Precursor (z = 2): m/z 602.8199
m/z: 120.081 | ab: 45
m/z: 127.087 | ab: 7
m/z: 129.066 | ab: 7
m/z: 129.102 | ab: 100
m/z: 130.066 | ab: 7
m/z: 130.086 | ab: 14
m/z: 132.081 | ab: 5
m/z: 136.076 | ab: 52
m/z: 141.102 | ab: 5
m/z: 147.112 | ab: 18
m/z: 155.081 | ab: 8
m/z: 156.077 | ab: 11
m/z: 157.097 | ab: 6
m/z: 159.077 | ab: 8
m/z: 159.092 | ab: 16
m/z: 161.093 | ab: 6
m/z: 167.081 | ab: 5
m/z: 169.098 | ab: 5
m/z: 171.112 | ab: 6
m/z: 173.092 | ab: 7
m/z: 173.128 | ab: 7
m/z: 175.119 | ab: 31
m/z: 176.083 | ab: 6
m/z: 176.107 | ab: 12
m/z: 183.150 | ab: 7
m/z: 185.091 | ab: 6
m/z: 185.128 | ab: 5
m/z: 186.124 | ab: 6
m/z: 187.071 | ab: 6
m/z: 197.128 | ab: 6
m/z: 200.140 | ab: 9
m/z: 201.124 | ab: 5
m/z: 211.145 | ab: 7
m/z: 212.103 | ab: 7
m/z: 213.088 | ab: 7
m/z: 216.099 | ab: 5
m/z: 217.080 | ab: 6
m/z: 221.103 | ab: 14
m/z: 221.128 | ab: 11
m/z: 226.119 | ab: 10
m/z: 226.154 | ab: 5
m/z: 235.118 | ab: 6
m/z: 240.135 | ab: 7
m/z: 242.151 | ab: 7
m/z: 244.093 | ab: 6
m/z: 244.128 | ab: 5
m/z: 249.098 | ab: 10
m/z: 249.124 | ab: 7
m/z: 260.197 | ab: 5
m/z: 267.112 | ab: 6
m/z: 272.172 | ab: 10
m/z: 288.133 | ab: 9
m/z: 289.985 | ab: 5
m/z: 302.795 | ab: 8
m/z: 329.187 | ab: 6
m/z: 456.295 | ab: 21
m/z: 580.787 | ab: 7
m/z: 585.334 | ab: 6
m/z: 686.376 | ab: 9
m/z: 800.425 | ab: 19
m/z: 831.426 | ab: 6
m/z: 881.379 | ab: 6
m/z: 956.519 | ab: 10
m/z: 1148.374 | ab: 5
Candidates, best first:
* FTGVNTEPIAR (prob. 0.99)
Mods: none
Calculated monoisotopic mass: 1203.6248 Da
Intensity explained: 24%
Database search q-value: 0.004
Precursor neutral mass: 1203.625 Da
Specificity: one end was not made by the enzyme
Residues the ladder does not order: F1-T2, G3-V4, P8-A10
Annotated peaks:
m/z: 120.081 | ab: 45 | annotation: F immonium
m/z: 127.087 | ab: 7 | annotation: unknown
m/z: 129.066 | ab: 7 | annotation: unknown
m/z: 129.102 | ab: 100 | annotation: unknown
m/z: 130.066 | ab: 7 | annotation: unknown
m/z: 130.086 | ab: 14 | annotation: unknown
m/z: 132.081 | ab: 5 | annotation: unknown
m/z: 136.076 | ab: 52 | annotation: unknown
m/z: 141.102 | ab: 5 | annotation: unknown
m/z: 147.112 | ab: 18 | annotation: unknown
m/z: 155.081 | ab: 8 | annotation: unknown
m/z: 156.077 | ab: 11 | annotation: unknown
m/z: 157.097 | ab: 6 | annotation: unknown
m/z: 159.077 | ab: 8 | annotation: unknown
m/z: 159.092 | ab: 16 | annotation: unknown
m/z: 161.093 | ab: 6 | annotation: unknown
m/z: 167.081 | ab: 5 | annotation: unknown
m/z: 169.098 | ab: 5 | annotation: unknown
m/z: 171.112 | ab: 6 | annotation: unknown
m/z: 173.092 | ab: 7 | annotation: unknown
m/z: 173.128 | ab: 7 | annotation: unknown
m/z: 175.119 | ab: 31 | annotation: y1
m/z: 176.083 | ab: 6 | annotation: unknown
m/z: 176.107 | ab: 12 | annotation: unknown
m/z: 183.150 | ab: 7 | annotation: unknown
m/z: 185.091 | ab: 6 | annotation: unknown
m/z: 185.128 | ab: 5 | annotation: unknown
m/z: 186.124 | ab: 6 | annotation: unknown
m/z: 187.071 | ab: 6 | annotation: unknown
m/z: 197.128 | ab: 6 | annotation: unknown
m/z: 200.140 | ab: 9 | annotation: unknown
m/z: 201.124 | ab: 5 | annotation: unknown
m/z: 211.145 | ab: 7 | annotation: unknown
m/z: 212.103 | ab: 7 | annotation: unknown
m/z: 213.088 | ab: 7 | annotation: unknown
m/z: 216.099 | ab: 5 | annotation: unknown
m/z: 217.080 | ab: 6 | annotation: unknown
m/z: 221.103 | ab: 14 | annotation: unknown
m/z: 221.128 | ab: 11 | annotation: a2
m/z: 226.119 | ab: 10 | annotation: unknown
m/z: 226.154 | ab: 5 | annotation: unknown
m/z: 235.118 | ab: 6 | annotation: unknown
m/z: 240.135 | ab: 7 | annotation: unknown
m/z: 242.151 | ab: 7 | annotation: unknown
m/z: 244.093 | ab: 6 | annotation: unknown
m/z: 244.128 | ab: 5 | annotation: unknown
m/z: 249.098 | ab: 10 | annotation: unknown
m/z: 249.124 | ab: 7 | annotation: b2
m/z: 260.197 | ab: 5 | annotation: unknown
m/z: 267.112 | ab: 6 | annotation: unknown
m/z: 272.172 | ab: 10 | annotation: unknown
m/z: 288.133 | ab: 9 | annotation: b3-H2O
m/z: 289.985 | ab: 5 | annotation: unknown
m/z: 302.795 | ab: 8 | annotation: unknown
m/z: 329.187 | ab: 6 | annotation: unknown
m/z: 456.295 | ab: 21 | annotation: y4
m/z: 580.787 | ab: 7 | annotation: unknown
m/z: 585.334 | ab: 6 | annotation: y5
m/z: 686.376 | ab: 9 | annotation: y6
m/z: 800.425 | ab: 19 | annotation: y7
m/z: 831.426 | ab: 6 | annotation: unknown
m/z: 881.379 | ab: 6 | annotation: unknown
m/z: 956.519 | ab: 10 | annotation: y9
m/z: 1148.374 | ab: 5 | annotation: unknown

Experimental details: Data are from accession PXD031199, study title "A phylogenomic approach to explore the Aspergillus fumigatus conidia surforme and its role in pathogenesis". Sample conditions: material: conidial surface peptides (trypsin shaving); medium: potato dextrose agar. The enzyme used for digestion was trypsin. Mass spectrometer: Q Exactive HF.